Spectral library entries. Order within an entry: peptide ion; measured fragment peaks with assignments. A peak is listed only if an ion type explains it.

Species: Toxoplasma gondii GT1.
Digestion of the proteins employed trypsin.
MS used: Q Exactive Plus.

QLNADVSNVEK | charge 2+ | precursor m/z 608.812
84.0451: I = 29 [immonium E-18],
84.0813: I = 34 [immonium K-17],
86.0968: I = 35 [immonium L/I],
87.0557: I = 16 [immonium N],
101.0710: I = 34 [a1],
129.1019: I = 46 [y1-18],
130.0861: I = 14 [y1-17],
147.1124: I = 44 [y1],
158.0920: I = 16 [internal NA-28],
186.0870: I = 12 [internal NA],
214.1541: I = 79 [a2],
224.1393: I = 13 [b2-18],
225.1229: I = 35 [b2-17],
242.1488: I = 40 [b2],
258.1450: I = 18 [y2-18],
276.1534: I = 18 [y2],
301.1141: I = 10 [internal NAD],
338.1809: I = 10 [y6^2+],
339.1653: I = 86 [b3-17],
410.2026: I = 17 [b4-17],
489.2622: I = 13 [y4],
524.2394: I = 15 [b5-18],
525.2302: I = 12 [b5-17],
576.2985: I = 60 [y5],
599.8057: I = 100 [parent-18^2+],
675.3604: I = 45 [y6],
790.3918: I = 73 [y7],
824.3812: I = 30 [b8-18],
861.4258: I = 46 [y8],
923.4441: I = 12 [b9-18],
975.4699: I = 63 [y9]
Confidence: very strong

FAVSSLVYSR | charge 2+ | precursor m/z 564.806
86.0968: I = 58 [immonium L/I],
120.0807: I = 100 [immonium F],
136.0752: I = 20 [immonium Y],
159.1125: I = 4 [internal VS-28],
171.1127: I = 4 [internal AV],
175.1190: I = 23 [y1],
187.1070: I = 9 [internal VS],
191.1173: I = 51 [a2],
201.1227: I = 5 [internal SL],
219.1121: I = 78 [b2],
251.1021: I = 42 [internal YS],
425.2129: I = 16 [y3],
524.2815: I = 18 [y4],
637.3607: I = 10 [y5],
724.3985: I = 27 [y6],
811.4274: I = 69 [y7],
849.4504: I = 14 [b8-18],
910.4951: I = 40 [y8]
Confidence: very strong

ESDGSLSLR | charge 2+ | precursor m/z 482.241
84.0449: I = 29 [immonium E-18],
86.0969: I = 99 [immonium L/I],
88.0397: I = 46 [immonium D],
102.0552: I = 32 [a1],
173.1287: I = 17 [internal SL-28],
175.1186: I = 51 [y1],
189.0862: I = 18 [a2],
199.0708: I = 30 [b2-18],
201.1226: I = 12 [internal SL],
260.0876: I = 12 [internal SDG],
288.2024: I = 17 [y2],
314.0967: I = 12 [b3-18],
371.1176: I = 13 [b4-18],
375.2343: I = 100 [y3],
488.3179: I = 65 [y4],
575.3521: I = 29 [y5],
632.3719: I = 52 [y6],
747.3988: I = 30 [y7]
Confidence: very strong